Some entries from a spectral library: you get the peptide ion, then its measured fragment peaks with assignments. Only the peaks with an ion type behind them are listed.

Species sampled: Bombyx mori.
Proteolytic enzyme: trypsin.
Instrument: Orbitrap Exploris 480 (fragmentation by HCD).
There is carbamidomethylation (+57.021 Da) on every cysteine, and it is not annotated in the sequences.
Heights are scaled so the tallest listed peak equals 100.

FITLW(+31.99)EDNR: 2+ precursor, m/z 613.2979
158.093 (4%) "y1-NH3"
175.119 (16%) "y1"
187.144 (23%) "internal-IT-CO"
197.129 (5%) "internal-IT-H2O"
215.139 (9%) "internal-IT"
233.165 (74%) "a2"
261.160 (19%) "b2"
272.136 (9%) "y2-NH3"
289.162 (100%) "y2"
344.198 (7%) "b3-H2O"
362.209 (5%) "b3"
386.177 (4%) "y3-H2O"
404.190 (12%) "y3"
533.232 (8%) "y4"
734.276 (12%) "y5-NH3"
751.303 (15%) "y5"
864.389 (12%) "y6"
965.436 (45%) "y7"
Confidence: 90%

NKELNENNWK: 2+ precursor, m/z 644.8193
147.113 (41%) "y1"
159.092 (66%) "Imm-W"
226.119 (63%) "b2-NH3"
243.146 (41%) "b2"
333.193 (27%) "y2"
337.152 (13%) "y5-NH3^2+"
344.194 (16%) "a3"
354.178 (20%) "b3-H2O"
355.161 (17%) "b3-NH3"
372.189 (49%) "b3"
447.236 (18%) "y3"
561.280 (24%) "y4"
587.800 (22%) "y9^2+"
636.306 (25%) "precursor-NH3^2+"
690.322 (17%) "y5"
787.339 (13%) "y6-NH3"
804.367 (57%) "y6"
900.418 (13%) "y7-NH3"
917.450 (85%) "y7"
956.446 (14%) "b8"
1028.484 (17%) "y8-H2O"
1029.474 (23%) "y8-NH3"
1046.493 (100%) "y8"
Confidence: 99%